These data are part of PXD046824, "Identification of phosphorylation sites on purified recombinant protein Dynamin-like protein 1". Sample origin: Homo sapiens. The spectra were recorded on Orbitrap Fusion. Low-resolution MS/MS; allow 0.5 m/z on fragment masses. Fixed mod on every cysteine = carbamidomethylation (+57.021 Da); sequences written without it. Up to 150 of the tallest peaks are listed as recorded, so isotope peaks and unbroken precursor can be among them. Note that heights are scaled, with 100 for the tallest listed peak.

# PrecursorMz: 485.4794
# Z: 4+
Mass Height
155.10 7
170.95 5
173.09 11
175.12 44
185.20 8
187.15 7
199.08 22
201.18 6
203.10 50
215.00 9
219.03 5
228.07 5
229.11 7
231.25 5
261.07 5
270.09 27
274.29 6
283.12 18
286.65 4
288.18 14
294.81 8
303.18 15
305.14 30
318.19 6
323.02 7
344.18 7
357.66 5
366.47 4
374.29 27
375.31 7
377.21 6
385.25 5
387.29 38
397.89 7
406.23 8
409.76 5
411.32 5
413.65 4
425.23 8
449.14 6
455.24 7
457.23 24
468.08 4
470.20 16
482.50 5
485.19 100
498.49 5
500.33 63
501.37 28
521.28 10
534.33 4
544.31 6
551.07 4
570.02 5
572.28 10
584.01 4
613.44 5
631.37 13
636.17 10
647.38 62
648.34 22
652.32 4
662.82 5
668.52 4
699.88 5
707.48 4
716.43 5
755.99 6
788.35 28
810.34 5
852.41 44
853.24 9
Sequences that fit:
1) SSLLDDLLTESEDM(ox)AQR (0.99)
Monoisotopic mass: 1937.8888 Da | Precursor error: -0.2 ppm | Explained intensity: 21% | Taxon: Homo sapiens | Neutral mass: 1937.888 Da | Residues the ladder does not order: S1-L3, L4-D6, L7-E10, S11-E12, Q16-R17
Peak assignments:
y7	852.41
y1 or b2	175.12
y3	374.29
y2	303.18
b3	288.18
b6	631.37
y4	521.28
y5	636.17
y7 isotope	853.24
y3 isotope	375.31
b10²⁺	544.31
a7	716.43
b12²⁺	652.32